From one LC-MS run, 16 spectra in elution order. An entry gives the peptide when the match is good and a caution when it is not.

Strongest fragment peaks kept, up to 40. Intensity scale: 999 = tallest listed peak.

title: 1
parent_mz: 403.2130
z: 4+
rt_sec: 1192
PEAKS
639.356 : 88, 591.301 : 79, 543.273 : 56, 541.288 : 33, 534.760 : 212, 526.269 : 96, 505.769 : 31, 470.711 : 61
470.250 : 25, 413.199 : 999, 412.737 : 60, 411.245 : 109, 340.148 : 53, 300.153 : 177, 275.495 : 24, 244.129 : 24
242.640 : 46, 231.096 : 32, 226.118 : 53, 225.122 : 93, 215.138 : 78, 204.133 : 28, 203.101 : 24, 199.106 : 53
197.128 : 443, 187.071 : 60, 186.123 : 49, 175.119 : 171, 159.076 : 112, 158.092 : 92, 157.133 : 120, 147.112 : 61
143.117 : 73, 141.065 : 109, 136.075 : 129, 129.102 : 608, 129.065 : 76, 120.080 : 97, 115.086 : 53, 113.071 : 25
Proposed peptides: {"NATEIAADGKIDHVR": "very strong"}
PTMs: none
Matched intensity: 15%
Bonds covered: 8 of 14
Species: Phaeodactylum tricornutum
Assigned peaks: a2 at 158.092; y1 at 175.119; y7+++ at 275.495; y3 at 411.245; y7++ at 412.737; y8++ at 470.250; y9++ at 505.769; y4 at 526.269; y10++ at 541.288; y5 at 639.356

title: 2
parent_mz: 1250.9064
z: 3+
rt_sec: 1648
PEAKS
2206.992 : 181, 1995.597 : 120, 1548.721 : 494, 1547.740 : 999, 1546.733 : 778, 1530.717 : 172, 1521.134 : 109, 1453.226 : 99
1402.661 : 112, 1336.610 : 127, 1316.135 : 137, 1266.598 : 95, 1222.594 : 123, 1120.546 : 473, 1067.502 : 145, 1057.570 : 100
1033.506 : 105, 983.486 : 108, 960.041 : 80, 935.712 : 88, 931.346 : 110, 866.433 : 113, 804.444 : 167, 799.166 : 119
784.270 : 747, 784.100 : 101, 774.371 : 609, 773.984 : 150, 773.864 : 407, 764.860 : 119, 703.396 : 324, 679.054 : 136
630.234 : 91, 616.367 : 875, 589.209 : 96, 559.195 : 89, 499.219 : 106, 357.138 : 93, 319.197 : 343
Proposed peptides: {"STADSDAEATTATKPTPANTDSAPNNTSNDTSPSLATK": "weak"}
Assigned peaks: y3 at 319.197; b4-H2O at 357.138; b6-H2O at 559.195; y6 at 616.367; b7-H2O at 630.234; y7 at 703.396; y15-H2O++ at 764.860; y15++ at 773.864; y15++ isotope at 774.371; y8 at 804.444; y10 at 1033.506; y11 at 1120.546; y15 at 1546.733; y15 isotope at 1547.740

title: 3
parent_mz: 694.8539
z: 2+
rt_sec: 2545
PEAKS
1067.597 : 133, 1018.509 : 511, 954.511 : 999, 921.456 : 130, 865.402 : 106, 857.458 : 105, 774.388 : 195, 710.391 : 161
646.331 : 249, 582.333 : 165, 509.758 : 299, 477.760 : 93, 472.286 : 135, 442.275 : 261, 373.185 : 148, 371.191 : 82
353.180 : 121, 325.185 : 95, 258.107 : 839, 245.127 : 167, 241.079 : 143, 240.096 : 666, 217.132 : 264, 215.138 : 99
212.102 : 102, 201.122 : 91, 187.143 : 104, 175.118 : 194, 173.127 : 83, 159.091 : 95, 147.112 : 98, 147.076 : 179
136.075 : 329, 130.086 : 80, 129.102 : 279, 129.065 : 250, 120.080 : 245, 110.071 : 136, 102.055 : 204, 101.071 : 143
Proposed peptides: {"EQLPFQGM[+15.9949]PARV": "very strong"}
PTMs: oxidation on M8
Matched intensity: 72%
Bonds covered: 6 of 11
Species: Phaeodactylum tricornutum
Assigned peaks: Imm-Q at 101.071; a1 at 102.055; Imm-F at 120.080; int PF-CO at 217.132; b2-H2O at 240.096; b2-NH3 at 241.079; int PF at 245.127; b2 at 258.107; b3-H2O at 353.180; b3 at 371.191; int PFQ at 373.185; y4 at 442.275; y9-CH4SO++ at 477.760; y9++ at 509.758; y6-CH4SO at 582.333; y6 at 646.331; y7-CH4SO at 710.391; y7 at 774.388; y8-CH4SO at 857.458; y8 at 921.456; y9-CH4SO at 954.511; y9 at 1018.509; y10-CH4SO at 1067.597

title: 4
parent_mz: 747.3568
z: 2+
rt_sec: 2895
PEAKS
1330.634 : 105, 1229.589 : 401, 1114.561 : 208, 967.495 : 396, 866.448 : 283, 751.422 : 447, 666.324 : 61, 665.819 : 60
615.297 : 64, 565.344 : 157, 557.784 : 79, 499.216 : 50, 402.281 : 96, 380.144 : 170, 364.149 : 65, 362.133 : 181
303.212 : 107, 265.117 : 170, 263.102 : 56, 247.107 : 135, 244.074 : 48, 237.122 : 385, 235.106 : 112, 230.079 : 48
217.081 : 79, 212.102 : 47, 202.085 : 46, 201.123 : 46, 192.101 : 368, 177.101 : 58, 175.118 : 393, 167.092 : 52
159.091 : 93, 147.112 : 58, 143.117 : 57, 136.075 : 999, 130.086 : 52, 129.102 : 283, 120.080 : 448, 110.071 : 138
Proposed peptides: {"YTDFTDWYVKR": "very strong"}
PTMs: none
Matched intensity: 81%
Bonds covered: 10 of 10
Species: Phaeodactylum tricornutum
Assigned peaks: Imm-F at 120.080; Imm-Y at 136.075; Imm-W at 159.091; y1 at 175.118; int TD at 217.081; int DF-CO at 235.106; a2 at 237.122; b2-H2O at 247.107; int DF at 263.102; b2 at 265.117; y2 at 303.212; b3-H2O at 362.133; int TDF at 364.149; b3 at 380.144; y3 at 402.281; y8++ at 557.784; y4 at 565.344; y9++ at 615.297; y10++ at 665.819; y10++ isotope at 666.324; y5 at 751.422; y6 at 866.448; y7 at 967.495; y8 at 1114.561; y9 at 1229.589; y10 at 1330.634

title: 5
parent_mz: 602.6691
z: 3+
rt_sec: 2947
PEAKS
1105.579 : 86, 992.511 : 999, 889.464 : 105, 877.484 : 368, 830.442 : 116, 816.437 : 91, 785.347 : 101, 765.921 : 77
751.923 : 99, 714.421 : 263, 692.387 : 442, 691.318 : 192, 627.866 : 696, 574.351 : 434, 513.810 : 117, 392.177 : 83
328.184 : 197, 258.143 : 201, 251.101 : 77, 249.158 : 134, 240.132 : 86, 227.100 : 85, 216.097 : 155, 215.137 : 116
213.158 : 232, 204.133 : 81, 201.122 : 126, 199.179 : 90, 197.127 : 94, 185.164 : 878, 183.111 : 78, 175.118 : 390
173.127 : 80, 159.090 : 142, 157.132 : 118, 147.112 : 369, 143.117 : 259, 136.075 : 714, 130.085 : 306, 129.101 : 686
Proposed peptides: {"RRPYQVLLLDEFEK": "strong"}
PTMs: none
Matched intensity: 38%
Bonds covered: 5 of 13
Species: Phaeodactylum tricornutum
Assigned peaks: y1-H2O at 129.101; y1-NH3 at 130.085; Imm-Y at 136.075; y1 at 147.112; y2-H2O at 258.143; b8++ at 513.810; b10++ at 627.866; b11++ at 692.387; b12++ at 765.921; y13-H2O++ at 816.437; b13++ at 830.442

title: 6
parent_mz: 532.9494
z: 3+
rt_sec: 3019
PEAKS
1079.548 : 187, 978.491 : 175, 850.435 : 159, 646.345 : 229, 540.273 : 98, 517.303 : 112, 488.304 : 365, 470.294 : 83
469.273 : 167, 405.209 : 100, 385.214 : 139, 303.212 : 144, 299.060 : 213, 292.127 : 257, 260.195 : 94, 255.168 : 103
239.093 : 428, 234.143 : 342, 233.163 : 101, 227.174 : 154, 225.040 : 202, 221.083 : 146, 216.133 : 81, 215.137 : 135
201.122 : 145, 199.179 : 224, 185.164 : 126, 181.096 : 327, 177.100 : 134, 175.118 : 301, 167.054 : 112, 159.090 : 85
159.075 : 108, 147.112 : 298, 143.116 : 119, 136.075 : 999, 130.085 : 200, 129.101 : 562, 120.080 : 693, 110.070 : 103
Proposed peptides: {"YQLLTGAGFEVDRK": "very strong"}
PTMs: none
Matched intensity: 55%
Bonds covered: 9 of 13
Species: Phaeodactylum tricornutum
Assigned peaks: Imm-F at 120.080; y1-H2O at 129.101; y1-NH3 at 130.085; Imm-Y at 136.075; y1 at 147.112; int TG at 159.075; int LL-CO at 199.179; int LT at 215.137; int LL at 227.174; b2 at 292.127; y2 at 303.212; b3 at 405.209; y4 at 517.303; y10++ at 540.273; y5 at 646.345; y7 at 850.435; y9 at 978.491; y10 at 1079.548

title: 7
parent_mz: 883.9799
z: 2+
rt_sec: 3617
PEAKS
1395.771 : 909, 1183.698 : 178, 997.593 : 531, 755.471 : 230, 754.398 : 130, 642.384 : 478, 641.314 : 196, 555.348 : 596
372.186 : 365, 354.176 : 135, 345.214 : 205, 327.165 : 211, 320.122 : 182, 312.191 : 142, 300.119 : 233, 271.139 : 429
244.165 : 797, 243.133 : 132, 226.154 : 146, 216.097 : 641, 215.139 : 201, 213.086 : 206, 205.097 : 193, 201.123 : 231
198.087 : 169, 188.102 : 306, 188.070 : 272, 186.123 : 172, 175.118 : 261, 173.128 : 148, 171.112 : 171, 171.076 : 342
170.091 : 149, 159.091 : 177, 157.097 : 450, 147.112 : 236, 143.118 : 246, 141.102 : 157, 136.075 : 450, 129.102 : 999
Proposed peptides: {"GVNTPDSVLEISPLTPK": "very strong"}
PTMs: none
Matched intensity: 75%
Bonds covered: 11 of 16
Assigned peaks: a2 at 129.102; y1 at 147.112; b2 at 157.097; int IS-CO at 173.128; int NT-CO at 188.102; int NT-H2O at 198.087; int IS at 201.123; int PD at 213.086; int LT at 215.139; int NT at 216.097; y2-H2O at 226.154; int LE at 243.133; y2 at 244.165; b3 at 271.139; int PDS at 300.119; int PLT at 312.191; y3 at 345.214; b4-H2O at 354.176; b4 at 372.186; y5 at 555.348; int PDSVLE at 641.314; y6 at 642.384; y7 at 755.471; y9 at 997.593; y11 at 1183.698; y13 at 1395.771

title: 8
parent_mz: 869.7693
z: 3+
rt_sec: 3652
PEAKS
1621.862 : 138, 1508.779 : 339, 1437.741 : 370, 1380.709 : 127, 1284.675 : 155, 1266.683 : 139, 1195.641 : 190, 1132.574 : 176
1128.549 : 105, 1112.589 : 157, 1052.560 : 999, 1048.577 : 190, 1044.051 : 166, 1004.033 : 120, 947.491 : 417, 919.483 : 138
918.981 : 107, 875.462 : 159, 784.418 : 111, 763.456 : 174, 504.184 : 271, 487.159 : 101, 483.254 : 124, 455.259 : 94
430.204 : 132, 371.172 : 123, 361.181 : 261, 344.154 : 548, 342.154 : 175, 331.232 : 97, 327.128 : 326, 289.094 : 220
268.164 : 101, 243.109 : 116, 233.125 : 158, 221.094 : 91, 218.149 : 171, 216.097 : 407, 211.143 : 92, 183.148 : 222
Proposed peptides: {"TNQC[+57.0215]PLGSGALAGNAFGIDREFLAK": "very strong"}
PTMs: carbamidomethylation on C4
Matched intensity: 81%
Bonds covered: 16 of 24
Species: Phaeodactylum tricornutum
Assigned peaks: int PL-CO at 183.148; int PL at 211.143; b2 at 216.097; y2 at 218.149; int NQ at 243.109; int PLG at 268.164; int QC[+57.0215] at 289.094; b3-NH3 at 327.128; y3 at 331.232; b3 at 344.154; int C[+57.0215]PL at 371.172; int PLGSGA at 483.254; b4-NH3 at 487.159; b4 at 504.184; y17++ at 875.462; y18++ at 918.981; y18++ isotope at 919.483; y19++ at 947.491; y20++ at 1004.033; y21-NH3++ at 1044.051; y9 at 1048.577; y21++ at 1052.560; y22++ at 1132.574; y10 at 1195.641; y11 at 1266.683; y12 at 1380.709; y13 at 1437.741; y14 at 1508.779; y15 at 1621.862

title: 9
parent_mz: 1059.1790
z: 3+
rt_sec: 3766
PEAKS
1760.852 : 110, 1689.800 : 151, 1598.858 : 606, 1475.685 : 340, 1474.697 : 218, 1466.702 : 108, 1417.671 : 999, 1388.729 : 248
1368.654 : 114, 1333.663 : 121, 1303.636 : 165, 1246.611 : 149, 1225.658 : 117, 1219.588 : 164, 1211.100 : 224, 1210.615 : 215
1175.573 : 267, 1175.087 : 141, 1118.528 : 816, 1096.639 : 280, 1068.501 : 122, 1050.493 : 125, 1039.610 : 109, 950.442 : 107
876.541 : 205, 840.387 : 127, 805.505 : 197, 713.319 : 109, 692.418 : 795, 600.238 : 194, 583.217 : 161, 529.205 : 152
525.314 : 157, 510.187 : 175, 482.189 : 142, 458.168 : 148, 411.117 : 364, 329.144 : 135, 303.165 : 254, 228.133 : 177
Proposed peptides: {"NLPDMNAAIFEAQAGSKPTTPATGYSGYFR": "strong"}
PTMs: none
Matched intensity: 38%
Bonds covered: 10 of 29
Species: Phaeodactylum tricornutum
Assigned peaks: b2 at 228.133; int EAQ at 329.144; int PDMN at 458.168; int PDMNA at 529.205; y8 at 950.442; y10 at 1118.528; y22++ at 1175.087; y23++ at 1210.615; y11 at 1219.588; y26++ at 1368.654; y13 at 1417.671; y28++ at 1474.697; y16 at 1689.800; y17 at 1760.852

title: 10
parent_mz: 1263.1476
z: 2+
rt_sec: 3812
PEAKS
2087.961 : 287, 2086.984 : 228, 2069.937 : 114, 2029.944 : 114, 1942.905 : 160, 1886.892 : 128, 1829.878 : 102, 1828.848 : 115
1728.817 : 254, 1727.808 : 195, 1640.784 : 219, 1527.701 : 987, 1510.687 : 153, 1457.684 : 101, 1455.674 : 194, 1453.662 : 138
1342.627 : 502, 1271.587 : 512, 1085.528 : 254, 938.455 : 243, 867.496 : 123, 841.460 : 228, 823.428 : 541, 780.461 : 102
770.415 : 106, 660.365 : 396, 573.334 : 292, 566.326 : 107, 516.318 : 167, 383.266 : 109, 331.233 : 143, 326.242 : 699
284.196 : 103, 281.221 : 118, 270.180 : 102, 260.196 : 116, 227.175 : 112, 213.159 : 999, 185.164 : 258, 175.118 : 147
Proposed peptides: {"VLLLGSGGTSIGQAGEFDYSGGQAIK": "very strong"}
PTMs: none
Matched intensity: 79%
Bonds covered: 17 of 25
Species: Phaeodactylum tricornutum
Assigned peaks: a2 at 185.164; b2 at 213.159; int LL at 227.175; y2 at 260.196; int LLG at 284.196; b3 at 326.242; y3 at 331.233; y5 at 516.318; y6 at 573.334; y7 at 660.365; b9-H2O at 780.461; y8 at 823.428; b10-H2O at 867.496; y9 at 938.455; y10 at 1085.528; y12 at 1271.587; y13 at 1342.627; y14-NH3 at 1453.662; y15-NH3 at 1510.687; y15 at 1527.701; y16 at 1640.784; y17 at 1727.808; y17 isotope at 1728.817; y20 at 1942.905; y21 at 2029.944; y22-NH3 at 2069.937

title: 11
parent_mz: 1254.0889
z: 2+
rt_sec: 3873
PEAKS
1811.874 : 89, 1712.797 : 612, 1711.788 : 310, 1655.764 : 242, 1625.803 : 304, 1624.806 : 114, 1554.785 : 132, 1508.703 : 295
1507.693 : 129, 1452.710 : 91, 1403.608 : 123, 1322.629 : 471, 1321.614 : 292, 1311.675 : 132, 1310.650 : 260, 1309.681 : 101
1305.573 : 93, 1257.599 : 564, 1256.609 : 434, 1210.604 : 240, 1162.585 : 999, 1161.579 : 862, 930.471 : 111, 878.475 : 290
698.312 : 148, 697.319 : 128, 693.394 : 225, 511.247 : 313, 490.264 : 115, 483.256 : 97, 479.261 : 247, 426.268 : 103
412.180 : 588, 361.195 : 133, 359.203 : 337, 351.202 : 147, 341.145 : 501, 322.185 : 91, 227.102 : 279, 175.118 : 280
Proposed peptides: {"GEVPENAVGFWC[+57.0215]PGEGQTIQGFK": "strong"}
PTMs: carbamidomethylation on C12
Matched intensity: 55%
Bonds covered: 9 of 22
Species: Phaeodactylum tricornutum
Assigned peaks: int PEN at 341.145; y3 at 351.202; int PENA at 412.180; y4 at 479.261; int PENAV at 511.247; y6 at 693.394; b7 at 697.319; y8 at 878.475; y11 at 1161.579; y11 isotope at 1162.585; y12 at 1321.614; y12 isotope at 1322.629; y13 at 1507.693; y15 at 1711.788; y15 isotope at 1712.797

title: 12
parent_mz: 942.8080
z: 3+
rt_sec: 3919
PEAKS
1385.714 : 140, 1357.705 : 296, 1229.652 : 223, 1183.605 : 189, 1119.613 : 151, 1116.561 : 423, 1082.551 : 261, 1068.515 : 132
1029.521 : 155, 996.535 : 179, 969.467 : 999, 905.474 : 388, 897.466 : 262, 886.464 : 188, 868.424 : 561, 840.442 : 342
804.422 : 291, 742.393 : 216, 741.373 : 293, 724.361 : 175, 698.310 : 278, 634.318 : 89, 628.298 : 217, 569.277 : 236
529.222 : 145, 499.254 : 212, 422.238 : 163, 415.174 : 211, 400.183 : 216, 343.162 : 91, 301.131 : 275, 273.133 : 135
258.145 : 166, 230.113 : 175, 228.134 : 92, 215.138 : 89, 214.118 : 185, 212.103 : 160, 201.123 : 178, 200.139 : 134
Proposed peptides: {"VGENVEIVGVTDTQTTTITGIEM[+15.9949]FQK": "very strong"}
PTMs: oxidation on M23
Matched intensity: 70%
Bonds covered: 15 of 25
Species: Phaeodactylum tricornutum
Assigned peaks: int VT at 201.123; int TQ-H2O at 212.103; int NV at 214.118; int TI at 215.138; int TQ at 230.113; a3 at 258.145; int ENV at 343.162; b4 at 400.183; y3 at 422.238; b5 at 499.254; y4 at 569.277; b6 at 628.298; y11-NH3++ at 634.318; y5 at 698.310; b7-NH3 at 724.361; b7 at 741.373; y7-CH4SO at 804.422; b8 at 840.442; y7 at 868.424; b9 at 897.466; y8-CH4SO at 905.474; y8 at 969.467; b10 at 996.535; y9 at 1082.551; y10 at 1183.605; y12 at 1385.714

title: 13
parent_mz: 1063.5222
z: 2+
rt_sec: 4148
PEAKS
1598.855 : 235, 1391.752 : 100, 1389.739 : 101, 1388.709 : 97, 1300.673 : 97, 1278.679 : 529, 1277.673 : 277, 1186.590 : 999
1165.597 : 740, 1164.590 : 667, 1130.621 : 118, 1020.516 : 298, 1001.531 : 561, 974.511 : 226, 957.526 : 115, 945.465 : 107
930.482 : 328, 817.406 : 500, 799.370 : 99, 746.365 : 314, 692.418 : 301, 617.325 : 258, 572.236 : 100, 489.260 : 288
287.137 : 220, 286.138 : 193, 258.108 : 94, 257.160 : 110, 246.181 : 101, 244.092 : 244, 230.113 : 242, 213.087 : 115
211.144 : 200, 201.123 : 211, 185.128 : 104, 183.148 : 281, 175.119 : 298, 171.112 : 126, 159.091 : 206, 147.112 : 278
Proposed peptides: {"VADSTM[+15.9949]DLLYALAEQQDVK": "very strong"}
PTMs: oxidation on M6
Matched intensity: 44%
Bonds covered: 12 of 18
Assigned peaks: y1 at 147.112; b2 at 171.112; y2 at 246.181; b3 at 286.138; y4 at 489.260; y5 at 617.325; y6 at 746.365; y7 at 817.406; y8 at 930.482; y9 at 1001.531; y10 at 1164.590; y10 isotope at 1165.597; y11 at 1277.673

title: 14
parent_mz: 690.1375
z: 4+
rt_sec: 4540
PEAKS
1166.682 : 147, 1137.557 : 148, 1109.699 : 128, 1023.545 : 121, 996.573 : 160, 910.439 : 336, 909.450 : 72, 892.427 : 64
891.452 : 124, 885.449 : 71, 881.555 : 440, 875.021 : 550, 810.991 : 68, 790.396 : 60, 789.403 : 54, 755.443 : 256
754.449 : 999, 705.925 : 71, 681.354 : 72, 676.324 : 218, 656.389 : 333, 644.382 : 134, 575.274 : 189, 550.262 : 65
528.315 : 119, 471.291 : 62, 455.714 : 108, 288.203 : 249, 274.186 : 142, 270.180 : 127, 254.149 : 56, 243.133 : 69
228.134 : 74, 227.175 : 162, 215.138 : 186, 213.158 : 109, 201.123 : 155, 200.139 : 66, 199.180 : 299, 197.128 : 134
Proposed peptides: {"ESHTLLNDVGALPVGVVIALDRAEIR": "strong"}
PTMs: none
Matched intensity: 56%
Bonds covered: 9 of 25
Assigned peaks: int PV at 197.128; int LL-CO at 199.180; int LN-CO at 200.139; int VI at 213.158; int TL at 215.138; int LL at 227.175; int LN at 228.134; int EI at 243.133; int PVG at 254.149; y2 at 288.203; b8++ at 455.714; b5-H2O at 550.262; y5 at 644.382; y12++ at 656.389; b6 at 681.354; y13++ at 705.925; y14++ at 754.449; y15++ at 810.991; y17++ at 875.021; b11 at 1137.557

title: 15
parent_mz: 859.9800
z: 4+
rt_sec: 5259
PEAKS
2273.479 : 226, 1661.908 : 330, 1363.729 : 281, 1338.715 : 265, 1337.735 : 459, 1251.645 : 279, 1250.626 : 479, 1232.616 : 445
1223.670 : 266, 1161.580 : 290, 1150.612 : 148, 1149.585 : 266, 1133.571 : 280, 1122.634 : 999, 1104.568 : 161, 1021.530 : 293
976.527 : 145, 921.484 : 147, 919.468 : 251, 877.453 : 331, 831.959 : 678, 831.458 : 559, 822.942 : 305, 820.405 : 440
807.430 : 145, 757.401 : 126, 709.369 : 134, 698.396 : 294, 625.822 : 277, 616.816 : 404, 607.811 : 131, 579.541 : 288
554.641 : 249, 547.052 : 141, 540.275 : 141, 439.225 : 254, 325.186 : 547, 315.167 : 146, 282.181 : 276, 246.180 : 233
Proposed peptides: {"VNTEIVDHLQTIVSLLPNLNTPDLVHAMIVK": "strong"}
PTMs: none
Matched intensity: 63%
Bonds covered: 12 of 30
Species: Phaeodactylum tricornutum
Assigned peaks: y2 at 246.180; b3 at 315.167; int LPN at 325.186; b5-NH3 at 540.275; y15+++ at 554.641; b11-H2O++ at 616.816; b11++ at 625.822; y6 at 698.396; b15-H2O++ at 822.942; y15++ at 831.458; b15++ at 831.959; b9 at 1021.530; y10 at 1122.634; b10 at 1149.585; y11 at 1223.670; b11-H2O at 1232.616; b11 at 1250.626; y12 at 1337.735; b12 at 1363.729; y15 at 1661.908

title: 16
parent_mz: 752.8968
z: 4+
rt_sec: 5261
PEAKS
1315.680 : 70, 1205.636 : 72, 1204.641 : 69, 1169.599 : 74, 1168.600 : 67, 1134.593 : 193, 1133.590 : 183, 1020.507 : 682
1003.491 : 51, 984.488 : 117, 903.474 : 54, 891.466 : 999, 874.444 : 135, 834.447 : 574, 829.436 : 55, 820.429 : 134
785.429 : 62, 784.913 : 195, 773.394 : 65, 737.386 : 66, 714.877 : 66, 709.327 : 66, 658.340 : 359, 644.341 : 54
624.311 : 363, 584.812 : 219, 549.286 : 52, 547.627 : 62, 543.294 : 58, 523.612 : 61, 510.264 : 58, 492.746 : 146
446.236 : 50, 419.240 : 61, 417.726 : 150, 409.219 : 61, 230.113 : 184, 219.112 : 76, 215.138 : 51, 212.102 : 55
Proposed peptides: {"DKHFSQGALLAFLGTAFAIEGPLNTYAR": "very strong"}
PTMs: none
Matched intensity: 90%
Bonds covered: 15 of 27
Species: Phaeodactylum tricornutum
Assigned peaks: int GTA-H2O at 212.102; int AF at 219.112; int GTA at 230.113; y3 at 409.219; y7++ at 417.726; y8++ at 446.236; b9++ at 492.746; y4 at 510.264; b10++ at 549.286; b11++ at 584.812; y5 at 624.311; b12++ at 658.340; b13++ at 714.877; y6 at 737.386; b15-H2O++ at 784.913; b16-H2O++ at 820.429; b16++ at 829.436; y7 at 834.447; y8-NH3 at 874.444; y8 at 891.466; b9 at 984.488; y9-NH3 at 1003.491; y9 at 1020.507; y10 at 1133.590; y10 isotope at 1134.593; b11 at 1168.600; b11 isotope at 1169.599; y11 at 1204.641; y11 isotope at 1205.636; b12 at 1315.680

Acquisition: Material from Phaeodactylum tricornutum was analysed. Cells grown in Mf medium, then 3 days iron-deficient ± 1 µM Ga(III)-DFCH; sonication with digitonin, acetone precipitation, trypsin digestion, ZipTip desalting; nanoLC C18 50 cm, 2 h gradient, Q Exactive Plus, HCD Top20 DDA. Recorded for this sample: material: cells. Cleavage enzyme: trypsin. Instrument | Q Exactive Plus.